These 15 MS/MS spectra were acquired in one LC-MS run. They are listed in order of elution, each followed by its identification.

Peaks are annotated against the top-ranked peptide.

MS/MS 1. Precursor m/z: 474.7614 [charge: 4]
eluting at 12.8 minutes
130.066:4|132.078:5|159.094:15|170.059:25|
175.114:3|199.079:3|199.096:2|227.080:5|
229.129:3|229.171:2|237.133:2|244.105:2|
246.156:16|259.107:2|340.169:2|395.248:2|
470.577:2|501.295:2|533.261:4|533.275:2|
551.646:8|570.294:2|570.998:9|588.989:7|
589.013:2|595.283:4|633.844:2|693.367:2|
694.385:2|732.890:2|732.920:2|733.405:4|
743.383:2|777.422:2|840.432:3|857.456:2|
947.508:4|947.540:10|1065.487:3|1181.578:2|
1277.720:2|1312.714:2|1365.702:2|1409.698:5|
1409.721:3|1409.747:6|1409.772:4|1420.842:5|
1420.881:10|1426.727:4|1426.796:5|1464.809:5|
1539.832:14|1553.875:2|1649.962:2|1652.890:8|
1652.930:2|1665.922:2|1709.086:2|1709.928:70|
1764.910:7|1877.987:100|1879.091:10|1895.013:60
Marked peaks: 246.156 y2 +AR; 533.261 y5 +ASE; 857.456 y8 +PAR; 1426.727 y13; 1539.832 y14 +L; 1652.930 y15 +L; 551.646 y15³⁺; 1709.928 y16 +G; 244.105 b2 +WG; 229.129 y2-NH3; 743.383 y7-NH3; 840.432 y8-NH3; 1409.721 y13-NH3; 570.294 int. PRTNT; 159.094 imm. W
Leading candidate: WGLLPRTNTPARASEAR
Confidence: fairly high, 90%
Share of listed intensity explained: 29% | Protein match: Low-density lipoprotein receptor-related protein 10 (LRP10, Q7Z4F1) | Residues whose order the peaks leave open: P5-T9, P10-R12, A13-E15, A16-R17

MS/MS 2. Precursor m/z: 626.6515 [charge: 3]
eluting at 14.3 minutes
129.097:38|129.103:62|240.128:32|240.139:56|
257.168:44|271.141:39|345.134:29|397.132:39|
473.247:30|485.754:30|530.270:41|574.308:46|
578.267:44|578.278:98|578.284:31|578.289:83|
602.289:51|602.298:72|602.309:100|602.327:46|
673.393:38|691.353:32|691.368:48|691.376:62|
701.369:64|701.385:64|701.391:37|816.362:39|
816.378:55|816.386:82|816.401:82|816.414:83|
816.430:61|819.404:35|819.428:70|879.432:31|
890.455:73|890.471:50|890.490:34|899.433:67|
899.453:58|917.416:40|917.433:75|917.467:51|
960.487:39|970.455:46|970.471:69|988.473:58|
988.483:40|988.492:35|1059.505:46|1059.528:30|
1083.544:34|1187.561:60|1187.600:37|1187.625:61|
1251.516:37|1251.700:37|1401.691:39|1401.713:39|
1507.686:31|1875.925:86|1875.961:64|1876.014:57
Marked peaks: 578.278 y5; 691.368 y6 +I; 819.428 y7 +Q; 890.455 y8 +A; 602.309 b5; 701.369 b6 +V; 816.401 b7 +D; 917.433 b8 +T; 988.483 b9 +A; 1059.528 b10 +A; 530.270 b10²⁺; 1187.561 b11 +Q; 899.433 b8-H2O; 970.471 b9-H2O; 574.308 a5; 960.487 a9; 271.141 int. AAQ
Leading candidate: RSWTAVDTAAQISEQKS
Confidence: high, 99%
Share of listed intensity explained: 32% | Protein match: HLA class I histocompatibility antigen, alpha chain E (HLA-E, P13747) | Residues whose order the peaks leave open: R1-A5, S13-S17

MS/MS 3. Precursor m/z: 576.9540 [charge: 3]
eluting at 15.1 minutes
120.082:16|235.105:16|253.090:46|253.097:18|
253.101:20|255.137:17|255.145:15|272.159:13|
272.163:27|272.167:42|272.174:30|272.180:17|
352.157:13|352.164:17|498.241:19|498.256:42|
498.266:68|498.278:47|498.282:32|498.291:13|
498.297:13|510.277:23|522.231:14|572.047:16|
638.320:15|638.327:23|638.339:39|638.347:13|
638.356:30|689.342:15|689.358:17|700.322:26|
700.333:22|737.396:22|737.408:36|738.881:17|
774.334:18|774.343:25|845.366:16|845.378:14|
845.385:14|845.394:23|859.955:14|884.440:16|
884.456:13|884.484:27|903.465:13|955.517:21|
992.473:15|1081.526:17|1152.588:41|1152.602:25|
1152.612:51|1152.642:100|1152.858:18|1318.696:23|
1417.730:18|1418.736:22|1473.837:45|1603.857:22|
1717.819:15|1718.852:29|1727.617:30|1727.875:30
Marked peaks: 272.174 y2 +RP; 510.277 y4 +TH; 638.339 y5 +Q; 737.408 y6 +V; 884.484 y7 +F; 955.517 y8 +A; 689.342 y12²⁺; 738.881 y13²⁺ +V; 253.090 b2 +DH; 352.164 b3 +V; 352.157 b6²⁺ +STY; 774.343 b7 +A; 845.378 b8 +A; 255.145 y2-NH3; 522.231 b5-H2O; 120.082 imm. F
Leading candidate: DHVSTYAAFVQTHRP
Confidence: high, 99%
Share of listed intensity explained: 23% | Protein match: HLA class II histocompatibility antigen, DP alpha 1 chain (HLA-DPA1, P20036) | Residues whose order the peaks leave open: D1-H2, S4-Y6, T12-H13, R14-P15

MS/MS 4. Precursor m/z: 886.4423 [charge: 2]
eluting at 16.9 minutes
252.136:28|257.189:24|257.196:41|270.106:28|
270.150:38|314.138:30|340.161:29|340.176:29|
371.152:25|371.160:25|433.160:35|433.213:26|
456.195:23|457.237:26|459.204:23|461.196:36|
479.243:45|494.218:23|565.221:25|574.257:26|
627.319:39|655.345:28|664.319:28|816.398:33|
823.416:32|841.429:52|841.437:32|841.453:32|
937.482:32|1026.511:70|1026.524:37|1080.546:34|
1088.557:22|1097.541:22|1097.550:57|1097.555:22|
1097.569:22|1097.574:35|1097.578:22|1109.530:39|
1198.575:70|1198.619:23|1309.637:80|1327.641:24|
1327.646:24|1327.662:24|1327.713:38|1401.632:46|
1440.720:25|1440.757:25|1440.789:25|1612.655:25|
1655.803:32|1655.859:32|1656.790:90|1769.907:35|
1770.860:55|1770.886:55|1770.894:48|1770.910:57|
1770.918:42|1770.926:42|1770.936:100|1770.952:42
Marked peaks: 627.319 b6; 841.437 b8 +TI; 1026.524 b10 +NA; 1097.555 b11 +A; 1198.619 b12 +T; 1327.646 b13 +E; 664.319 b13²⁺; 1440.720 b14 +L; 1656.790 b16 +DT; 314.138 y3-H2O; 1026.511 y10-H2O; 1198.575 y12-H2O; 823.416 b8-H2O; 937.482 b9-H2O; 1080.546 b11-NH3; 1309.637 b13-H2O; 459.204 int. TELD
Leading candidate: KESNPATINAATELDTP
Confidence: high, 99%
Share of listed intensity explained: 30% | Protein match: Tenascin (TNC, P24821) | Residues whose order the peaks leave open: K1-A6, T7-I8, N9-A10, D15-T16

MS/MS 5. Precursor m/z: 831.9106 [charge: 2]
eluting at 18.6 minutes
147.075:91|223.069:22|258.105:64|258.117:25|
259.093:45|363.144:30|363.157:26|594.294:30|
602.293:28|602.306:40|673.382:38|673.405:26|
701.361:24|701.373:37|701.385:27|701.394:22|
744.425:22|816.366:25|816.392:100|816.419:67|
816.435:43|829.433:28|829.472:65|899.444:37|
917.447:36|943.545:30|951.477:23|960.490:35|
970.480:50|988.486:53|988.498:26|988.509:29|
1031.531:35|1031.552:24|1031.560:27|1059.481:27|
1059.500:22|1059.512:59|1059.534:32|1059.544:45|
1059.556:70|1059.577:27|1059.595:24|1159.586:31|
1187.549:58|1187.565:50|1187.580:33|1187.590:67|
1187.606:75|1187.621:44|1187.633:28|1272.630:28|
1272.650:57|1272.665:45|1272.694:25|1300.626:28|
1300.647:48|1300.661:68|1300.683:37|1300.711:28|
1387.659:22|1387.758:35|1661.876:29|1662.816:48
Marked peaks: 147.075 y1 +Q; 363.157 y3 +SE; 602.306 b5; 701.373 b6 +V; 816.392 b7 +D; 917.447 b8 +T; 988.486 b9 +A; 1059.512 b10 +A; 1187.580 b11 +Q; 594.294 b11²⁺; 1300.661 b12 +I; 258.105 y2-H2O; 259.093 y2-NH3; 899.444 b8-H2O; 970.480 b9-H2O; 673.382 a6; 960.490 a9; 1031.531 a10; 1159.586 a11; 1272.665 a12; 1662.816 parent
Leading candidate: RSWTAVDTAAQISEQ
Confidence: high, 99%
Share of listed intensity explained: 40% | Protein match: HLA class I histocompatibility antigen, alpha chain E (HLA-E, P13747) | Residues whose order the peaks leave open: R1-A5, S13-E14

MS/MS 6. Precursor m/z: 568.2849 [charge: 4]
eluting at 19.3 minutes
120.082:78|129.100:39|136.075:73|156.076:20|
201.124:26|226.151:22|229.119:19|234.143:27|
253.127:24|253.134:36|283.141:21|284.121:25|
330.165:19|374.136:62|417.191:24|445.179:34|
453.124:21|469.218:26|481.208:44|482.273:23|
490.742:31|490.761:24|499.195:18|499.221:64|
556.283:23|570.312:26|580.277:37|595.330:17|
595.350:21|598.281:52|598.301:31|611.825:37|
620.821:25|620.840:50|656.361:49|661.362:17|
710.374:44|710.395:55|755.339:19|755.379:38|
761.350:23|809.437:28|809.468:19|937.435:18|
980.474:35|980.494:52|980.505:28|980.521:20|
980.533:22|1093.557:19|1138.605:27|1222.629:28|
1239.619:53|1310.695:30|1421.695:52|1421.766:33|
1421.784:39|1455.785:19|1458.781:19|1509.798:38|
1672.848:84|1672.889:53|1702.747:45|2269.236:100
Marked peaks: 156.076 y1 +H; 253.127 y2 +P; 755.339 y6; 980.494 y8 +PK; 490.761 y8²⁺; 1222.629 y10 +EI; 611.825 y10²⁺; 661.362 y11²⁺ +V; 1509.798 y13 +ST; 755.379 y13²⁺; 1672.848 y14 +Y; 284.121 b3 +DPA; 499.221 b5 +NT; 598.281 b6 +V; 761.350 b7 +Y; 481.208 b5-H2O; 580.277 b6-H2O; 283.141 int. PAN; 330.165 int. TVE; 136.075 imm. Y
Leading candidate: DPANTVYSTVEIPKKMENPH
Confidence: high, 99%
Share of listed intensity explained: 33% | Protein match: SLAM family member 7 (SLAMF7, Q9NQ25) | Residues whose order the peaks leave open: D1-A3, N4-T5, S8-T9, E11-I12, P13-K14, K15-N18

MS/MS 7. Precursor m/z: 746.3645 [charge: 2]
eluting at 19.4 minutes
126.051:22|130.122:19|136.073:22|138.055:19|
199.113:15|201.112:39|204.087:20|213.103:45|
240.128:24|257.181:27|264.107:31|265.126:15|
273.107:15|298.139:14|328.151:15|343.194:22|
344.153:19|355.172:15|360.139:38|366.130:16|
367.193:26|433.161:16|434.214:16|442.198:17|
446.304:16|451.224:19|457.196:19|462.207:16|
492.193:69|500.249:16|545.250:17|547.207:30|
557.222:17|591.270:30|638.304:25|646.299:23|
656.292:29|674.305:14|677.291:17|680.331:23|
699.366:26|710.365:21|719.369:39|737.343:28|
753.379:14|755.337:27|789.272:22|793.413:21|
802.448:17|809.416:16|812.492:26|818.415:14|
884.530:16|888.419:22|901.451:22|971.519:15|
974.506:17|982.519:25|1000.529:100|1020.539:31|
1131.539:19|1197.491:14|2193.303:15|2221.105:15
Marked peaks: 492.193 y4; 591.270 y5 +V; 719.369 y6 +K; 818.415 y7 +V; 1020.539 y9 +TT; 674.305 b6; 901.451 b8 +VK; 1000.529 b9 +V; 680.331 b12²⁺ +PMM; 1131.539 y10-NH3; 656.292 b6-H2O; 982.519 b9-H2O; 646.299 a6; 737.343 parent-H2O²⁺; 360.139 int. PMM
Leading candidate: VDEQTTVKVPMMN
Confidence: high, 99%
Share of listed intensity explained: 34% | Protein match: Alpha-1-antiproteinase (SERPINA1, P34955) | Residues whose order the peaks leave open: V1-Q4, P10-M12

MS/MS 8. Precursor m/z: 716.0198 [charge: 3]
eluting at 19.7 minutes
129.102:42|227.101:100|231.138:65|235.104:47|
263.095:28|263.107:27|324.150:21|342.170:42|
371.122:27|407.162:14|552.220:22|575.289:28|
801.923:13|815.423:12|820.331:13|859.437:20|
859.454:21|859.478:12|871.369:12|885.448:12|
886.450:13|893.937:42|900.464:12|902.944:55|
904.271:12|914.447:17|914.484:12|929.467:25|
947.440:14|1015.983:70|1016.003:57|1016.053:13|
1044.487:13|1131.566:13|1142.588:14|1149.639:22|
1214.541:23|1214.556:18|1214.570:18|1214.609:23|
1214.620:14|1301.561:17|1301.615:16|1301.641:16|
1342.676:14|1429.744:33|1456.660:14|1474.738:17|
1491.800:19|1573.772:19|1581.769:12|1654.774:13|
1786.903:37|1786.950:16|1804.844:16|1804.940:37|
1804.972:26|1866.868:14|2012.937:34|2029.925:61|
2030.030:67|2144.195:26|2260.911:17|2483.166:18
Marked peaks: 342.170 y3 +PEP; 1016.003 y19²⁺; 263.107 b2 +DF; 1474.738 b14; 801.923 b15²⁺ +Q; 859.437 b16²⁺ +D; 902.944 b17²⁺ +S; 1015.983 b19²⁺ +PE; 227.101 y2-H2O; 324.150 y3-H2O; 1142.588 b10-H2O; 1214.620 b11-NH3; 1301.641 b12-NH3; 1786.903 b17-H2O; 893.937 b17-H2O²⁺; 2012.937 b19-H2O; 235.104 a2
Leading candidate: DFLKAVDTNRASVGQDSPEP
Confidence: fairly high, 90%
Share of listed intensity explained: 38% | Protein match: Plexin domain-containing protein 2 (PLXDC2, Q6UX71) | Residues whose order the peaks leave open: L3-G14, P18-E19

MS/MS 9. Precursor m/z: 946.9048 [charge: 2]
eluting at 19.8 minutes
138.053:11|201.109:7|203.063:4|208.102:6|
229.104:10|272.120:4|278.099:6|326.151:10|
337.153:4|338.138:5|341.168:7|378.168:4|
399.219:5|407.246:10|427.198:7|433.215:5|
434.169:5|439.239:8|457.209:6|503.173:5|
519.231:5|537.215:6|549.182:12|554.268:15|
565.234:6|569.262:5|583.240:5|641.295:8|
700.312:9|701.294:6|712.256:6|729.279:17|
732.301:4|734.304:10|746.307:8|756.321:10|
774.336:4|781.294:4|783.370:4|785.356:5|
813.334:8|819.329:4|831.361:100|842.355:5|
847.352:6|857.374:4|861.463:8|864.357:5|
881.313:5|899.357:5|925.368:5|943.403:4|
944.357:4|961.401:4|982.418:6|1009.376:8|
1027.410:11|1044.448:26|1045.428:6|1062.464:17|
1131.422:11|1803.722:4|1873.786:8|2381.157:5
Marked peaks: 278.099 y3 +SDG; 734.304 y7; 831.361 y8 +P; 583.240 b5; 746.307 b6 +Y; 961.401 b8 +NT; 1062.464 b9 +T; 813.334 y8-H2O; 337.153 b3-H2O; 338.138 b3-NH3; 565.234 b5-H2O; 729.279 b6-NH3; 842.355 b7-H2O; 943.403 b8-H2O; 944.357 b8-NH3; 1044.448 b9-H2O; 1045.428 b9-NH3; 326.151 int. PPM; 439.239 int. PPML; 457.209 int. PMLD; 554.268 int. PPMLD; 641.295 int. PPMLDS; 732.301 int. PENNYN
Leading candidate: QPENNYNTTPPMLDSDG
Confidence: fairly high, 90%
Share of listed intensity explained: 52% | Protein match: Immunoglobulin heavy constant gamma 3 (IGHG3, P01860) | Residues whose order the peaks leave open: Q1-N5, N7-T8, P11-D14, S15-G17

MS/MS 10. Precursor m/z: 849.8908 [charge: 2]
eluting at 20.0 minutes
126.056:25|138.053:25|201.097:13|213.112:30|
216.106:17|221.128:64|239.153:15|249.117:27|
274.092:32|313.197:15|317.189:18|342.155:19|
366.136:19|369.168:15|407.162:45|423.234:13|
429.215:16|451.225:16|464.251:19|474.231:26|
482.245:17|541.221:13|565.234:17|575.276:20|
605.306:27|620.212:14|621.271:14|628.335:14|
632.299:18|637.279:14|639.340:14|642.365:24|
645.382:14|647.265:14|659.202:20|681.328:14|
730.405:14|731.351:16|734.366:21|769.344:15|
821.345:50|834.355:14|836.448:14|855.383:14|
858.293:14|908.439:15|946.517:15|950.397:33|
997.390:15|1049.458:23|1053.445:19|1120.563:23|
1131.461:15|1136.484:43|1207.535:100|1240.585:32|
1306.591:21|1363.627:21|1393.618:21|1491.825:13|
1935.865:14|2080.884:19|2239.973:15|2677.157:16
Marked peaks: 821.345 y8; 950.397 y9 +E; 1049.458 y10 +V; 1136.484 y11 +S; 1207.535 y12 +A; 1306.591 y13 +V; 1363.627 y14 +G; 474.231 b5-H2O; 632.299 b7-H2O; 221.128 a2
Leading candidate: TFSGVASVESSSGEAFH
Confidence: fairly high, 90%
Share of listed intensity explained: 29% | Protein match: Alpha-2-HS-glycoprotein (AHSG, P12763) | Residues whose order the peaks leave open: T1-S3, S10-H17

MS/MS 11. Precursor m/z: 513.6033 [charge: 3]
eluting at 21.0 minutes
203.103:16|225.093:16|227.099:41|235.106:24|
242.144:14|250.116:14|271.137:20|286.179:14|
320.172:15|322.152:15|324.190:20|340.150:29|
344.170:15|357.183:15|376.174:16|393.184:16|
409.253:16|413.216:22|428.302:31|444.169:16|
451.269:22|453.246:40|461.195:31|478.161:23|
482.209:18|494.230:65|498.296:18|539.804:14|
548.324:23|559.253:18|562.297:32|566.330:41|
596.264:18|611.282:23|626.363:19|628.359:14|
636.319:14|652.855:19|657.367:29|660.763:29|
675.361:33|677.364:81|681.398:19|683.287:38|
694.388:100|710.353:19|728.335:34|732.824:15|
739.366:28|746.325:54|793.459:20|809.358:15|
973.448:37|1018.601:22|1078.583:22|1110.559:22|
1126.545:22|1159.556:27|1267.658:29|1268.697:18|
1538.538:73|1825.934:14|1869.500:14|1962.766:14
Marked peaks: 203.103 y2 +SP; 453.246 y4 +LH; 566.330 y5 +I; 694.388 y6 +Q; 793.459 y7 +V; 1078.583 y10 +PST; 539.804 y10²⁺; 652.855 y12²⁺ +PE; 235.106 b2 +YA; 461.195 b4 +PE; 746.325 b7 +PST; 973.448 b9 +VQ; 322.152 y3-H2O; 548.324 y5-H2O; 677.364 y6-NH3; 728.335 b7-H2O; 451.269 int. ILHS
Leading candidate: YAPEPSTVQILHSP
Confidence: high, 99%
Share of listed intensity explained: 36% | Protein match: B-cell receptor CD22 (CD22, P20273) | Residues whose order the peaks leave open: Y1-A2, P3-E4, P5-T7, L11-H12, S13-P14

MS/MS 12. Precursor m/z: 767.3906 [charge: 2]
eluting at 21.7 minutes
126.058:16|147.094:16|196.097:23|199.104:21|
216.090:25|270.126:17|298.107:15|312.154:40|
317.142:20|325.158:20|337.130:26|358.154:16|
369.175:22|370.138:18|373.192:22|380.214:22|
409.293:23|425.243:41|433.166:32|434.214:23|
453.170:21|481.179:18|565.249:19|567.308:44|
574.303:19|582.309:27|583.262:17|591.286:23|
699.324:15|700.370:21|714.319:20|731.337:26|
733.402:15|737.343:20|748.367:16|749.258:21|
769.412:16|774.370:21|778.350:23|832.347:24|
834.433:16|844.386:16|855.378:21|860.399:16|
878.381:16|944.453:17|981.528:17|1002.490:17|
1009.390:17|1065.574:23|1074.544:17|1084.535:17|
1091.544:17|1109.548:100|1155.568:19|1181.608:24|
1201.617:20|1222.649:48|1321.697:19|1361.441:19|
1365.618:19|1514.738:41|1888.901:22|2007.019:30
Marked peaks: 834.433 y7; 1109.548 y9 +FQ; 1222.649 y10 +I; 1321.697 y11 +V; 312.154 b3 +DPV; 425.243 b4 +I; 700.370 b6 +FQ; 944.453 y8-H2O; 1091.544 y9-H2O
Leading candidate: DPVIFQTQSEELK
Confidence: fairly high, 85%
Not ruled out: something unlisted (very low, 15%)
Share of listed intensity explained: 22% | Protein match: Interleukin-21 receptor (IL21R, Q9HBE5) | Residues whose order the peaks leave open: D1-P2, F5-Q6, T7-K13

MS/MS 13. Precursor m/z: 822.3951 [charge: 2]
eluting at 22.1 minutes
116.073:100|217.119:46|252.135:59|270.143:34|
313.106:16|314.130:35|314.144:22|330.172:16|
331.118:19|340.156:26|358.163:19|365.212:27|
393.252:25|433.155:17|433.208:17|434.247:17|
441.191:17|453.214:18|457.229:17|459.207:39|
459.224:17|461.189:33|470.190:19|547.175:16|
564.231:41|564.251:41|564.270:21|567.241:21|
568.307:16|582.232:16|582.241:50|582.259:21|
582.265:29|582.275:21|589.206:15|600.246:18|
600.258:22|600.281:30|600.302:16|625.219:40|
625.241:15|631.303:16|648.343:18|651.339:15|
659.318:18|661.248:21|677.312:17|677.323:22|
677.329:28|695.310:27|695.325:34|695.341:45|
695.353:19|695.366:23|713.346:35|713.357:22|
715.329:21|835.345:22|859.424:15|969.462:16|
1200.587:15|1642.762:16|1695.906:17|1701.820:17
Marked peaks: 217.119 y2 +TP; 600.258 b6; 713.346 b7 +I; 969.462 b10 +NAA; 314.130 y3-H2O; 582.259 b6-H2O; 695.341 b7-H2O
Leading candidate: ESNPATINAATELDTP
Confidence: fairly high, 90%
Share of listed intensity explained: 14% | Protein match: Tenascin (TNC, P24821) | Residues whose order the peaks leave open: E1-T6, N8-A10, T11-D14, T15-P16

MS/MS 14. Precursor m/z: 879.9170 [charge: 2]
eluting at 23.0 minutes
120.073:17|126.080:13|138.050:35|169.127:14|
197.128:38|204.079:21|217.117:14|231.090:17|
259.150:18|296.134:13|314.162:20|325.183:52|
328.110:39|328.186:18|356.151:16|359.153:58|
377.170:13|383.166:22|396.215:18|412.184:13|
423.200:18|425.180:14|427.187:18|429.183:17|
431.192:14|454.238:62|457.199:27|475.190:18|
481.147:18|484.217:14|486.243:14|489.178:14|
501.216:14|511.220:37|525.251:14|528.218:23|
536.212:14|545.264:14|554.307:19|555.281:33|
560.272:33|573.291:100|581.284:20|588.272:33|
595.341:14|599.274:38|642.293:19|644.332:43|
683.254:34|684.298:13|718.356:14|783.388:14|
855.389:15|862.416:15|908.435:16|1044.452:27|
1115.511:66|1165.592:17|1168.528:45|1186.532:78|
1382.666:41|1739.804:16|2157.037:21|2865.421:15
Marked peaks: 377.170 y3 +QET; 573.291 y5 +PV; 644.332 y6 +A; 475.190 b4; 588.272 b5 +L; 1044.452 b10; 1115.511 b11 +A; 1186.532 b12 +A; 1382.666 b14 +PV; 359.153 y3-H2O; 555.281 y5-H2O; 1168.528 b12-H2O
Leading candidate: FPDDLPGSNTAAPVQET
Confidence: fairly high, 90%
Share of listed intensity explained: 34% | Protein match: Tumor necrosis factor receptor superfamily member 5 (CD40, P25942) | Residues whose order the peaks leave open: F1-D4, P6-T10, P13-V14, Q15-T17

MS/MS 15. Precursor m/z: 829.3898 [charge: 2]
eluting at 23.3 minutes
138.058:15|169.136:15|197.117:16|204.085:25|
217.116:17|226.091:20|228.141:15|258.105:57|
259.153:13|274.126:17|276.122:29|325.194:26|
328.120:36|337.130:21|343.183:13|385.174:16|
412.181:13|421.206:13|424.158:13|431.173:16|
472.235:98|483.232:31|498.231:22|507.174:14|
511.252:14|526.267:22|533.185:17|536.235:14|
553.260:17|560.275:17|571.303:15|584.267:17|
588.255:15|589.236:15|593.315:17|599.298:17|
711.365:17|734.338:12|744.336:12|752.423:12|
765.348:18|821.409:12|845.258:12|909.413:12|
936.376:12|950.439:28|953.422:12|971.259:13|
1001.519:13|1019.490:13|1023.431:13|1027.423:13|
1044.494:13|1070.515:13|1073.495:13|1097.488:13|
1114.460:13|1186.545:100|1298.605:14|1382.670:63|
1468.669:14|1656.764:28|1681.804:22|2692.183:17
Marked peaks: 276.122 y2 +QE; 472.235 y4 +PV; 1070.515 y11; 1298.605 y13 +DL; 588.255 b5; 1186.545 b12; 1382.670 b14 +PV; 258.105 y2-H2O; 1027.423 b10-NH3; 1097.488 b11-H2O; 560.275 a5
Leading candidate: FPDDLPGSNTAAPVQE
Confidence: fairly high, 90%
Share of listed intensity explained: 33% | Protein match: Tumor necrosis factor receptor superfamily member 5 (CD40, P25942) | Residues whose order the peaks leave open: F1-D3, D4-L5, P6-A12, P13-V14, Q15-E16

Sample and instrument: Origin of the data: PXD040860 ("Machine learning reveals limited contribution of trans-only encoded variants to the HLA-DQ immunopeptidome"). Sample source (organism): Homo sapiens. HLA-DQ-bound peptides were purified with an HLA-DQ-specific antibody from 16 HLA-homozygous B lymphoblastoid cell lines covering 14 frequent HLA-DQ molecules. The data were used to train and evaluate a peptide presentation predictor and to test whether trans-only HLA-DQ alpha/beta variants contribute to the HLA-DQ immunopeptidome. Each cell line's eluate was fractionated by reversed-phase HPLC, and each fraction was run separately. Sample details: run type: fraction series; strain: IHW09052; material: HLA-homozygous B lymphoblastoid cells; medium: RPMI with 15% fetal bovine serum and sodium pyruvate; extract: HLA-DQ-bound peptides (SPVL3 antibody affinity eluate); fraction: RP-HPLC fraction 20. The peptides went into the measurement without being digested by a protease. Note that the instrument was TripleTOF 5600.